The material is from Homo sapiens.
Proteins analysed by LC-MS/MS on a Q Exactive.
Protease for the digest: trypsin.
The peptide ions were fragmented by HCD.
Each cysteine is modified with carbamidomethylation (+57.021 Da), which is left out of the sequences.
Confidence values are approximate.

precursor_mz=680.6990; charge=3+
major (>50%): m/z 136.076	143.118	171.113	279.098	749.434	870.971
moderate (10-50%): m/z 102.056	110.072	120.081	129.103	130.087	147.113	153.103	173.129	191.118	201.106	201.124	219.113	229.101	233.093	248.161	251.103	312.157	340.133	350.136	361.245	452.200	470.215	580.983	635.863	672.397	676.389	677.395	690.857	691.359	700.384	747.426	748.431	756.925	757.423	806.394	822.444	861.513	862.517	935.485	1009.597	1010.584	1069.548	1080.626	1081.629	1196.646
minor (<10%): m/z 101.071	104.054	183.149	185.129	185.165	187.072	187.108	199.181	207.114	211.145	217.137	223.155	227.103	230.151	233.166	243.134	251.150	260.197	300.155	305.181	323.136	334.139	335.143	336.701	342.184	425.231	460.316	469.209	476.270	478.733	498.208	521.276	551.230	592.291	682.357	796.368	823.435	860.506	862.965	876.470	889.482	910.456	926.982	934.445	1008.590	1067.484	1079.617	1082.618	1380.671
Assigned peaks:
mz,ion
147.113,y1
248.161,y2
361.245,y3
476.270,y4
672.397,y6
336.701,y6^2+
635.863,y12^2+
700.384,y13^2+
756.925,y14^2+
822.444,y15^2+
870.971,y16^2+
580.983,y16^3+
935.485,y17^2+
171.113,b2
300.155,b3
129.103,y1-18
130.087,y1-17
230.151,y2-18
926.982,y17-17^2+
153.103,b2-18
143.118,a2
312.157,internal PVD
342.184,internal PML
102.056,E immonium
104.054,M immonium
757.423,y14^2+ isotope
Proposed peptide: GLEPMLEASRNGLPVDITK
Match probability: 99%
Chemical formula: C88H150N24O29S; Monoisotopic mass: 2039.0721 Da; Precursor mass error: +1.5 ppm; Explained intensity: 39%; Source protein: Coiled-coil and C2 domain-containing protein 1A (CC2D1A, Q6P1N0); Protein positions: 529-547; Species: Homo sapiens; Neutral mass: 2039.075 Da